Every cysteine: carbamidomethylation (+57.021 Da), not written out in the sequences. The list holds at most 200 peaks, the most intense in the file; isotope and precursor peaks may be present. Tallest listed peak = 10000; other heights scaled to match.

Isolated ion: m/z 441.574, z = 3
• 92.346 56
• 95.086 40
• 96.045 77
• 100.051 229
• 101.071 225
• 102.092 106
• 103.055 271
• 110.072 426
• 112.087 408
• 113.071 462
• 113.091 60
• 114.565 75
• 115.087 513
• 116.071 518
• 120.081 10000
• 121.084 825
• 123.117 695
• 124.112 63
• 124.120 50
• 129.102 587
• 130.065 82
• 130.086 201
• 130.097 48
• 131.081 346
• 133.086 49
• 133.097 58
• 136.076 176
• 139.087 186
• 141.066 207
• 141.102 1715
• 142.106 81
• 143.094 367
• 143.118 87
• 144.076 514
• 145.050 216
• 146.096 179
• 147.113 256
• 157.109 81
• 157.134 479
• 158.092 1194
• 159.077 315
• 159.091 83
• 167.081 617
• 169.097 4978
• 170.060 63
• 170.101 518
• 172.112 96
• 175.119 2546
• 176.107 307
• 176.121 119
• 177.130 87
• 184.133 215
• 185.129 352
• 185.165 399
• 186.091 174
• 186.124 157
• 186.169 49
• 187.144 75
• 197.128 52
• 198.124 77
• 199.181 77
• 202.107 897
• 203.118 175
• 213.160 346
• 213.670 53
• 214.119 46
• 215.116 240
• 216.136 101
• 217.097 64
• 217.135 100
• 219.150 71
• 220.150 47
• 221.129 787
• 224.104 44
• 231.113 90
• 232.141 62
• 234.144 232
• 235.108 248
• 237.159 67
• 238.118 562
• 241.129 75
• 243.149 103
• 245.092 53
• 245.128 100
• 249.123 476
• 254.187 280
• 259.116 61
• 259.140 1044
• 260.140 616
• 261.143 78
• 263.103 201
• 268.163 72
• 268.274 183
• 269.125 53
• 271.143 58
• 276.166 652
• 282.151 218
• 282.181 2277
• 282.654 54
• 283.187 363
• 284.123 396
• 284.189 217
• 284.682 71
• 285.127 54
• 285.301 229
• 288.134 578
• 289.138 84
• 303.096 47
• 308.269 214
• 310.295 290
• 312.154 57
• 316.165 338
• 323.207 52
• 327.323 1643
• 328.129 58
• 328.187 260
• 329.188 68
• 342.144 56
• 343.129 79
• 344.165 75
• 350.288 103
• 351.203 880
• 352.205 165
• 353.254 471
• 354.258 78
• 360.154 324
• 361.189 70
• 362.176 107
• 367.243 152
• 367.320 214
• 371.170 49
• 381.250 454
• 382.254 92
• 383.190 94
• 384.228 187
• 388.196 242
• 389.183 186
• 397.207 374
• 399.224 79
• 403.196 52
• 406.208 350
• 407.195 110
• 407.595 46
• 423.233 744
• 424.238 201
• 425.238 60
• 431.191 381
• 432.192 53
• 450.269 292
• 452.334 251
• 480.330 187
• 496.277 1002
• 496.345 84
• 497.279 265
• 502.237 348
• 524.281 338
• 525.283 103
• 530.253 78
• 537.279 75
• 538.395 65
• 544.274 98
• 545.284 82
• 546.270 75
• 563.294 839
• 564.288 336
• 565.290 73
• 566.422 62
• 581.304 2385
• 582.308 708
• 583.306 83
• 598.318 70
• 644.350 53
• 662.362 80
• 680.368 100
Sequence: PALVDFVGTFTR
Confidence: very high, 99%
Modifications: none
Chemical formula: C62H95N15O17
Calculated monoisotopic mass: 1321.7030 Da
Share of listed intensity explained: 63%
Taxon: Homo sapiens
Observed mass: 1321.700 Da
Residues the ladder does not order: P1-A2
Fragment annotation: 175.119 = y1 | 276.166 = y2 | 423.233 = y3 | 524.281 = y4 | 581.304 = y5 | 680.368 = y6 | 169.097 = b2 | 282.181 = b3 | 381.250 = b4 | 496.277 = b5 | 157.109 = y1-H2O | 158.092 = y1-NH3 | 259.140 = y2-NH3 | 406.208 = y3-NH3 | 203.118 = y3-H2O^2 | 563.294 = y5-H2O | 282.151 = y5-H2O^2 | 662.362 = y6-H2O | 141.102 = a2 | 254.187 = a3 | 353.254 = a4 | 131.081 = int GT-CO | 141.066 = int GT-H2O | 157.134 = int AL-CO | 159.077 = int GT | 185.129 = int AL | 185.165 = int LV-CO | 213.160 = int LV | 221.129 = int TF-CO | 231.113 = int TF-H2O | 235.108 = int DF-CO | 249.123 = int TF | 263.103 = int DF | 328.187 = int LVD | 399.224 = int ALVD | 407.195 = int GTFT | 112.087 = R-NH3 immonium | 120.081 = F immonium | 113.091 = R-NH3 immonium isotope | 121.084 = F immonium isotope | 142.106 = a2 isotope | 170.101 = b2 isotope | 176.121 = y1 isotope | 186.169 = int LV-CO isotope | 282.654 = y5-H2O^2 isotope | 283.187 = b3 isotope | 329.188 = int LVD isotope | 354.258 = a4 isotope | 382.254 = b4 isotope | 424.238 = y3 isotope | 425.238 = y3 2nd isotope | 497.279 = b5 isotope | 525.283 = y4 isotope | 582.308 = y5 isotope

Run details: Organism: Homo sapiens. The study asks whether protein cargo in exosomes stays ubiquitylated, by profiling the proteome and ubiquitylation sites of human urinary exosomes. Exosome proteins were fractionated and analysed as a total proteome. Ubiquitin-remnant peptides were enriched by immunoprecipitation to map ubiquitylation sites and linkage types. Sample details: material: urinary exosomes. Protease used: trypsin. Frag. method: HCD.